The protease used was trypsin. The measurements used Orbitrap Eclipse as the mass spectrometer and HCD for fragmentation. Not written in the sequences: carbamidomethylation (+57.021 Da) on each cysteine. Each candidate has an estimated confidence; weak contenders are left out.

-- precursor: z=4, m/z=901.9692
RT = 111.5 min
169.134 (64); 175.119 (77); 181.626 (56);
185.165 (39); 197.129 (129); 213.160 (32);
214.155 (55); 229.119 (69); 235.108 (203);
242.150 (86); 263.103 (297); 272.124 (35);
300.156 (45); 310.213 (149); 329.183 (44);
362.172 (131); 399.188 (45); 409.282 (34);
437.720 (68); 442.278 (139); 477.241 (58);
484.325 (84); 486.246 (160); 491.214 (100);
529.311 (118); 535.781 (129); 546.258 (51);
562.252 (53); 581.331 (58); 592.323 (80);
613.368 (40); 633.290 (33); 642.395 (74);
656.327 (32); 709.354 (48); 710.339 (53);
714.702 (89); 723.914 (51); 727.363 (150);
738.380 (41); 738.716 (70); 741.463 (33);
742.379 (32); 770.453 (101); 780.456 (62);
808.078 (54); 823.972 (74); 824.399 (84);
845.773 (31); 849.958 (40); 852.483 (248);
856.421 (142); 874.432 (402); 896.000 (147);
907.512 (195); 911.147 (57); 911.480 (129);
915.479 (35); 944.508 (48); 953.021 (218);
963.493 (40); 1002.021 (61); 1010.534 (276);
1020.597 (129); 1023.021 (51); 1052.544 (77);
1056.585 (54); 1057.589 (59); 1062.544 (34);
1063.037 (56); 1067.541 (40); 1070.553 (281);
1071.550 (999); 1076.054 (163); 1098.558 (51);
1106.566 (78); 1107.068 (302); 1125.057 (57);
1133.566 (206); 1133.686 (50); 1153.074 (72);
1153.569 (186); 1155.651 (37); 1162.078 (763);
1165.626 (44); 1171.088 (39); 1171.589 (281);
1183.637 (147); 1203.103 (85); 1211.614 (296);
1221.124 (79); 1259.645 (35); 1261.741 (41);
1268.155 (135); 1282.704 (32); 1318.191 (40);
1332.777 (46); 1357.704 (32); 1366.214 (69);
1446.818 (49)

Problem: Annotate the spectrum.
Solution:
mz,ion
175.119,y1
442.278,y4
529.311,y5
642.395,y6
770.453,y7
907.512,y8
1020.597,y9
1133.686,y10
1261.741,y11
1332.777,y12
1446.818,y13
723.914,y13++
780.456,y14++
823.972,y15++
852.483,y16++
896.000,y17++
953.021,y18++
1010.534,y19++
1076.054,y20++
1133.566,y21++
1162.078,y22++
1211.614,y23++
808.078,y23+++
1268.155,y24++
845.773,y24+++
1366.214,y26++
911.147,y26+++
242.150,b2
329.183,b3
656.327,b6
727.363,b7
874.432,b8
1070.553,b10
1183.637,b11
1282.704,b12
944.508,y18-NH3++
1002.021,y19-NH3++
1067.541,y20-NH3++
1125.057,y21-NH3++
1153.074,y22-H2O++
1153.569,y22-NH3++
1203.103,y23-NH3++
1259.645,y24-NH3++
1357.704,y26-NH3++
709.354,b7-H2O
710.339,b7-NH3
856.421,b8-H2O
1052.544,b10-H2O
1165.626,b11-H2O
214.155,a2
169.134,int. PV-CO
185.165,int. VL-CO
197.129,int. PV
213.160,int. VL
272.124,int. VGD
310.213,int. PVL
399.188,int. PTEA
409.282,int. PVLV
546.258,int. PTEAF
581.331,int. PVLVGD
911.480,y26+++ iso1

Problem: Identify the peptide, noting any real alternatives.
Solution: QLSPTEAFPVLVGDMDNSGSLNAQIIHQLSPGLR
Posterior probability: 99%
Next best: nothing close
Another precursor seems to contribute: DFVEAPSQMLENWVWEKEPLVR [z=3] - b2 263.103, b3 362.172, y4 484.325, b4 491.214, b5 562.252, y5 613.368, y6 741.463, y8 1056.585, y9 1155.651